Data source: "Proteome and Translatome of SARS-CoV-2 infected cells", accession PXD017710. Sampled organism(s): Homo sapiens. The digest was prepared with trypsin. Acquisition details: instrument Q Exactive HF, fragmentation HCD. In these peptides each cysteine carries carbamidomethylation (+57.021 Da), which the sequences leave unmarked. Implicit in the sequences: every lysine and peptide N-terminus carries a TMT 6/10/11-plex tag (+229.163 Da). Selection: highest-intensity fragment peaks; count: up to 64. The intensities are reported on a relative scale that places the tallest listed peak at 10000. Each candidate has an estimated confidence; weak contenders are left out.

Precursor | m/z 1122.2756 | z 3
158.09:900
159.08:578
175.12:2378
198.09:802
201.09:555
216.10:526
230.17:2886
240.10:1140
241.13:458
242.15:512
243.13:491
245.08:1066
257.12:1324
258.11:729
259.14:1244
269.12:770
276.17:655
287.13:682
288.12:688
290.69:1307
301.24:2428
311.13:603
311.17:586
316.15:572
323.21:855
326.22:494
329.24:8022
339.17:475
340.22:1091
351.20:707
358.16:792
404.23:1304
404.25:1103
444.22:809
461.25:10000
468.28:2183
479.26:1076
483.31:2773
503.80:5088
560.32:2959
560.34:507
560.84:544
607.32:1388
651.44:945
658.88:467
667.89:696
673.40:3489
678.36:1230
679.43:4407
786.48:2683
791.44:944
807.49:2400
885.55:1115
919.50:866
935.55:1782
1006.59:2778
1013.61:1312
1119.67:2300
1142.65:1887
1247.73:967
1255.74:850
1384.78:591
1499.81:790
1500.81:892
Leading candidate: VPGPVQQALQSAEMSLDEIEQVILVGGATR
P(correct): 0.99
Mods: only the fixed ones
Molecular formula: C143[13C]4H247N38[15N]O48S
Calculated monoisotopic mass: 3363.7911 Da
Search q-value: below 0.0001
From protein: Hypoxia up-regulated protein 1 (HYOU1, Q9Y4L1)
Species: Homo sapiens
Assigned peaks:
| m/z | ion |
|---|---|
| 158.09 | y(1)-NH3 |
| 159.08 | SA internal |
| 175.12 | y(1) |
| 198.09 | QS-H2O internal |
| 201.09 | AE internal |
| 216.10 | QS internal |
| 230.17 | whole tag |
| 240.10 | EQ-H2O internal |
| 242.15 | LQ internal |
| 243.13 | EI internal |
| 245.08 | DE internal |
| 257.12 | QQ internal |
| 258.11 | EQ internal |
| 259.14 | y(2)-NH3 |
| 269.12 | QSA-H2O internal |
| 276.17 | y(2) |
| 287.13 | QSA internal |
| 288.12 | SAE internal |
| 301.24 | a(1) |
| 316.15 | SLD internal |
| 329.24 | b(1) |
| 351.20 | PGPV internal |
| 358.16 | LDE internal |
| 404.23 | y(4) |
| 444.22 | y(5)-NH3 |
| 461.25 | y(5) |
| 479.26 | PGPVQ internal |
| 483.31 | b(3) |
| 560.32 | y(6) |
| 607.32 | PGPVQQ internal |
| 651.44 | a(5) |
| 673.40 | y(7) |
| 679.43 | b(5) |
| 786.48 | y(8) |
| 807.49 | b(6) |
| 885.55 | y(9) |
| 935.55 | b(7) |
| 1006.59 | b(8) |
| 1013.61 | y(10) |
| 1119.67 | b(9) |
| 1142.65 | y(11) |
| 1247.73 | b(10) |
| 1255.74 | y(12) |
| 1384.78 | y(13) |
| 1499.81 | y(14) |
| 1500.81 | y(14) M+1 |